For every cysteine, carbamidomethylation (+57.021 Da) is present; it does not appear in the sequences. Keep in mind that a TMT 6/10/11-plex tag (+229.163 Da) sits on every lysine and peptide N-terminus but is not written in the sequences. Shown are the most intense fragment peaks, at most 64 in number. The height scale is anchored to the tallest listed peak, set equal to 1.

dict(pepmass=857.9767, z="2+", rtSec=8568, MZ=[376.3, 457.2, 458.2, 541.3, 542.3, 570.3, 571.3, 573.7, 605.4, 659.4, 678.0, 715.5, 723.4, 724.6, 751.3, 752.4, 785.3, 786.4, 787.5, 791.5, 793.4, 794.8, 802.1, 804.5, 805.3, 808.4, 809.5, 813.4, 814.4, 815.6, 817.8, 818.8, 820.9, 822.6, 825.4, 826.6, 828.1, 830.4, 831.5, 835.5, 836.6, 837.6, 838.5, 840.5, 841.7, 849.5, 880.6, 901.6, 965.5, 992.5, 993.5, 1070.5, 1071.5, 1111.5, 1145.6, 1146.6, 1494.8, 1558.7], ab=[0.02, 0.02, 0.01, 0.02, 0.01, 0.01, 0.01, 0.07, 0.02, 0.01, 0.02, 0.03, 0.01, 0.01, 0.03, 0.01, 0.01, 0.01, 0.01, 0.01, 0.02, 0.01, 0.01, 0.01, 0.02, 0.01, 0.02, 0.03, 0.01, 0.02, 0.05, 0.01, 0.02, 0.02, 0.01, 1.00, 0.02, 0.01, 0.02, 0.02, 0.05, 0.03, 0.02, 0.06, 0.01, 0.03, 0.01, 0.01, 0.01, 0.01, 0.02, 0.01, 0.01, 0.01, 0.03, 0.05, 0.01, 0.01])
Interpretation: ASYAEQLSM(ox)LK
Posterior probability: 0.90
Chemical formula: C70[13C]8H129N15[15N]2O23S | Share of listed intensity explained: 8%
Ion assignments:
ion	m/z
b5	751.3
b5 M+1	752.4
y5	836.6
y5 M+1	837.6
y8-H2O	1146.6

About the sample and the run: Source organism: Mus musculus. The protease used was trypsin. Note that the data were acquired on Orbitrap Fusion Lumos with CID fragmentation. Fragments were measured at unit resolution, so match them within 0.5 m/z.